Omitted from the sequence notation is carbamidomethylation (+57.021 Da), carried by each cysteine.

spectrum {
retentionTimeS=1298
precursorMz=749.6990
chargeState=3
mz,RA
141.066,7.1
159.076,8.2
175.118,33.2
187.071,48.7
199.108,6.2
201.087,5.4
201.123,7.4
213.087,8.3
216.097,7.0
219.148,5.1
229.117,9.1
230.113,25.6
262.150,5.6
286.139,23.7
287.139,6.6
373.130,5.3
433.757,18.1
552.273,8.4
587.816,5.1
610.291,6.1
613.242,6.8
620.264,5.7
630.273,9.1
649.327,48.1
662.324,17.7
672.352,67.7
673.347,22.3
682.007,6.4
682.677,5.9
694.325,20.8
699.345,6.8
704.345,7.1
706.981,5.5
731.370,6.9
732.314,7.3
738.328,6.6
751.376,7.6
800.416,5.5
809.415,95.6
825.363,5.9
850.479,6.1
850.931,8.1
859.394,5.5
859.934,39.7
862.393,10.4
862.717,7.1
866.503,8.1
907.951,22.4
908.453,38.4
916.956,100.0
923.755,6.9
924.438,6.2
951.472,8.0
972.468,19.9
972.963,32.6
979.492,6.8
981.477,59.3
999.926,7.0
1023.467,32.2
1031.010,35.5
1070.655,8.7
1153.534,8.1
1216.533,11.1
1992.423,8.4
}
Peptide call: GEVENTPLRVEGSETPYVDR
Posterior probability: 0.99
Not ruled out: none
Modifications: none | Elemental formula: C95H151N27O36 | Precursor error: -2.8 ppm | Matched intensity: 65% | Bonds covered: 10 of 19 | Protein: Splicing factor ESS-2 homolog (ESS2, Q96DF8) | Taxon: Homo sapiens | Order not fixed by the main ion series: G1-E2, P7-L8, R9-E11, G12-T15, Y17-D19
Fragment assignments: 916.956 = y16^2, 809.415 = y14^2, 981.477 = y17^2, 187.071 = b2, 649.327 = y5, 859.934 = y15^2, 908.453 = y16-NH3^2, 1031.010 = y18^2, 175.118 = y1, 972.963 = y17-NH3^2, 1023.467 = y9, 286.139 = b3, 907.951 = y16-H2O^2, 972.468 = y17-H2O^2, 862.393 = y7-NH3, 229.117 = internal-EV, 630.273 = b6, 552.273 = y4, 159.076 = a2, 850.931 = y15-H2O^2, 201.123 = internal-EV-CO, 704.345 = y12^2, 216.097 = internal-NT, 613.242 = b6-NH3, 199.108 = internal-TP, 800.416 = y14-H2O^2

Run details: Sample: Homo sapiens. Sample conditions: run type: fraction series; strain: Jurkat; material: cell lysate; extract: ubiquitinated peptides (COFRADIC enrichment); method: Q Exactive. The fragments were produced by HCD.